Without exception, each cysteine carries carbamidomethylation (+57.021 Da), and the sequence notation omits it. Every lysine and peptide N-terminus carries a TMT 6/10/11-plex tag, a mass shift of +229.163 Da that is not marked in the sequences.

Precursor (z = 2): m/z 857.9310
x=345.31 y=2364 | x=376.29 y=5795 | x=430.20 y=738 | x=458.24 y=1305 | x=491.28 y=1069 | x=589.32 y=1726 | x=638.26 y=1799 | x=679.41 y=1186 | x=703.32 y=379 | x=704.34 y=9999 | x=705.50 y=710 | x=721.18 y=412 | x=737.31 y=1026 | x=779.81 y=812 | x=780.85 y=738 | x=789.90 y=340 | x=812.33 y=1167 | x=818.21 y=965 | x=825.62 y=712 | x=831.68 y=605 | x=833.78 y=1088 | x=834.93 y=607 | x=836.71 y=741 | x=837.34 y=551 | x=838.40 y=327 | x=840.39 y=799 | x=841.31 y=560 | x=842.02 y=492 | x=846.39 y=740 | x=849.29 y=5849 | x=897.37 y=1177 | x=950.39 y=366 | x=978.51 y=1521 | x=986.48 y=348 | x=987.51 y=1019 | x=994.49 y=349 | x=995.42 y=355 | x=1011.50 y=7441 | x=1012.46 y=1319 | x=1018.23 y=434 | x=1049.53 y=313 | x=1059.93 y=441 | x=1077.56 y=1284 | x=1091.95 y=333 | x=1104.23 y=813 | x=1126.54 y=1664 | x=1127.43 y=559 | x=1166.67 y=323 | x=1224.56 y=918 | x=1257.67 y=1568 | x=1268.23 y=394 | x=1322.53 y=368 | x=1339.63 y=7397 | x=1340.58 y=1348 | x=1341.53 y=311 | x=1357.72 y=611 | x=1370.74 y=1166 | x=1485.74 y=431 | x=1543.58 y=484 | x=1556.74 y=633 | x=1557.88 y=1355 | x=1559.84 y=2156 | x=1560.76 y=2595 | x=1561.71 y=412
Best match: DIMDNCVFDK, high, 99%
Chemical formula: C68[13C]8H121N15[15N]2O23S2
Precursor mass error: +0.2 ppm
Explained intensity: 71%
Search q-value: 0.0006
Order taken from the database: none
Explained peaks: y1 (376.29), y2 (491.28), y3 (638.26), y4 (737.31), y5 (897.37), y6 (1011.50), y7 (1126.54), y8 (1257.67), y9 (1370.74), b1 (345.31), b2 (458.24), b3 (589.32), b4 (704.34), b5 (818.21), b6 (978.51), b7 (1077.56), b8 (1224.56), b9 (1339.63), y6-17 (994.49), b9-17 (1322.53), a2 (430.20), a6 (950.39), a7 (1049.53), precursor-18(2+) (849.29), b4+i (705.50), y6+i (1012.46), y7+i (1127.43), b9+i (1340.58)

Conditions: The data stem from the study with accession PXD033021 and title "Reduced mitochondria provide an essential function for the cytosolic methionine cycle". Organism(s): Paratrimastix pyriformis. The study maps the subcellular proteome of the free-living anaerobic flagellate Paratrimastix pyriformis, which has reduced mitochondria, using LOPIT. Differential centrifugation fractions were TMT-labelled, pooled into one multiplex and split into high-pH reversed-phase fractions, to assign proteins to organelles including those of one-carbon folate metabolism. Sample conditions: material: cells; tmt channels: differential centrifugation subcellular fractions (LOPIT). Proteolytic enzyme: trypsin. Instrument = Orbitrap Fusion; fragmentation = CID. MS2 resolution: low (0.5 m/z tolerance).